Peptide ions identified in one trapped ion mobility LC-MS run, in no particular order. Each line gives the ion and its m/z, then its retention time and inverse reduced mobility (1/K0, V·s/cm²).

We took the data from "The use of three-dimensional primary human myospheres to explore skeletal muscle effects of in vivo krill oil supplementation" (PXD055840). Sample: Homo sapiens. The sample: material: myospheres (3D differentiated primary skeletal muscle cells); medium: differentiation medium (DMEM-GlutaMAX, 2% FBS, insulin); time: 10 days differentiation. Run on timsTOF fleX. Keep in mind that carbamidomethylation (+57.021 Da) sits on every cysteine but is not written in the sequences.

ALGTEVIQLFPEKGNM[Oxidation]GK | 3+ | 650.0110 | 31.4 min | 0.880
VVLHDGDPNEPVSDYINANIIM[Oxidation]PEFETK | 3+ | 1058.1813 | 34.9 min | 1.079
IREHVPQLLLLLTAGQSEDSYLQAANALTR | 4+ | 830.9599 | 41.6 min | 0.896
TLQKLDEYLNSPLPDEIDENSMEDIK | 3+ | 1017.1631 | 34.7 min | 1.075
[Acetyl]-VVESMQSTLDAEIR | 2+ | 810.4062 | 28.1 min | 1.050
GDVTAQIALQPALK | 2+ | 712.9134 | 27.8 min | 1.020
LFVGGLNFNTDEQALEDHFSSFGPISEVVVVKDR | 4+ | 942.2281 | 41.5 min | 1.106
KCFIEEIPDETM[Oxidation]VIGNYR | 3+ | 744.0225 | 31.6 min | 0.869
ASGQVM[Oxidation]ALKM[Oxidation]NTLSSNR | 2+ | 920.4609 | 31.3 min | 1.101
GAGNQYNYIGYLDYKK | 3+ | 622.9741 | 26.8 min | 0.861
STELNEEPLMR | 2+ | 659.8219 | 21.7 min | 0.906
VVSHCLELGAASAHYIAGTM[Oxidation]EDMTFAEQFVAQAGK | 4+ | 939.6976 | 38.0 min | 1.126
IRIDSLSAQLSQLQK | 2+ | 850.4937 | 30.9 min | 1.075
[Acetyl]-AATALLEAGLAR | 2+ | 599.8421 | 41.2 min | 0.938
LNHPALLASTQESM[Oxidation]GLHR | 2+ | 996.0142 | 26.5 min | 1.136
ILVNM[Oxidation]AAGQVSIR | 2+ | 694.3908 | 23.2 min | 0.956
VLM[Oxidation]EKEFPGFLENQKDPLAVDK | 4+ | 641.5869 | 30.2 min | 0.900
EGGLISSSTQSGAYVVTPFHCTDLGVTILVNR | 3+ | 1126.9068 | 37.6 min | 1.131
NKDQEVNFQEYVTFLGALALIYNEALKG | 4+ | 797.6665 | 42.1 min | 0.992
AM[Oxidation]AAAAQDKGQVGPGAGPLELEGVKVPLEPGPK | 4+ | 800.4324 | 30.2 min | 1.051
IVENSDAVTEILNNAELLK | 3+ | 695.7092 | 40.5 min | 0.933
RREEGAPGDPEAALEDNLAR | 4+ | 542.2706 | 22.1 min | 0.864
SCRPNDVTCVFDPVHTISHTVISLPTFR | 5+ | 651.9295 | 35.8 min | 0.896
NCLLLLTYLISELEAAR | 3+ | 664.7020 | 42.1 min | 0.916
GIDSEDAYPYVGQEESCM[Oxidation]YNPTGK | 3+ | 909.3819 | 25.7 min | 0.956
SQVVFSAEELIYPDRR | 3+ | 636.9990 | 32.4 min | 0.881
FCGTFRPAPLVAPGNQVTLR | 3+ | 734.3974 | 29.5 min | 0.885
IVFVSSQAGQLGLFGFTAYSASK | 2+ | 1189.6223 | 41.5 min | 1.269
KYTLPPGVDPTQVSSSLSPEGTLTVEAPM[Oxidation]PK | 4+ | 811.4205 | 32.5 min | 0.993
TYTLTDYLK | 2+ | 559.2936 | 30.4 min | 0.887
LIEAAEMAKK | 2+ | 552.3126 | 23.9 min | 0.864
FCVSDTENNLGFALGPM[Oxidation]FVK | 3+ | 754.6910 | 37.6 min | 0.969
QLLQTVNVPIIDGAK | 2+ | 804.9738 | 34.2 min | 1.040
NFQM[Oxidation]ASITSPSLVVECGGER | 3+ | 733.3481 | 28.8 min | 0.992
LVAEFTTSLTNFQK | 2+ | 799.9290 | 32.8 min | 1.031
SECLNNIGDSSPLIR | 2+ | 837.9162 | 26.4 min | 1.029
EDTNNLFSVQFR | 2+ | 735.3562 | 32.4 min | 0.978
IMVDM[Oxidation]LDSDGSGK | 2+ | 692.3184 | 20.4 min | 0.942
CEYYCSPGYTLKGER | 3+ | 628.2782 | 18.6 min | 0.865
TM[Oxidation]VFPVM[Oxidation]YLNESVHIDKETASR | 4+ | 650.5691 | 30.1 min | 0.891
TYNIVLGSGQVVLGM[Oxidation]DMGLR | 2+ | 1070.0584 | 38.0 min | 1.192
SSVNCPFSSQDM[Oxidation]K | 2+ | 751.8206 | 14.1 min | 0.968
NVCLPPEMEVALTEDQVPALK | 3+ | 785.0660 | 39.1 min | 1.006
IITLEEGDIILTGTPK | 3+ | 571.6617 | 35.5 min | 0.861
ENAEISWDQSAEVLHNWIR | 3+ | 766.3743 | 37.5 min | 0.963
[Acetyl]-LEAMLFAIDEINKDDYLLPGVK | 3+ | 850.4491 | 40.1 min | 0.950
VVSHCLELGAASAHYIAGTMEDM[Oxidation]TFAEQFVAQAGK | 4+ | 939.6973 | 36.7 min | 1.122
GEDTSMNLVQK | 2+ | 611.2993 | 15.9 min | 0.878
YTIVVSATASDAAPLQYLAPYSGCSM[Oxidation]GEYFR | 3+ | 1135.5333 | 39.4 min | 1.115
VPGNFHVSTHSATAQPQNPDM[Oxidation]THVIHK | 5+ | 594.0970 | 13.3 min | 0.863
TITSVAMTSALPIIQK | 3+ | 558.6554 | 34.4 min | 0.881
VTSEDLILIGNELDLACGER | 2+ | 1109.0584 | 40.5 min | 1.204
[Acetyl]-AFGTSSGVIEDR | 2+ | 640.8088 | 18.8 min | 0.917
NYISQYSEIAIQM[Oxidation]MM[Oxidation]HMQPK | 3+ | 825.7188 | 36.4 min | 1.031
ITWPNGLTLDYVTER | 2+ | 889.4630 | 37.3 min | 1.105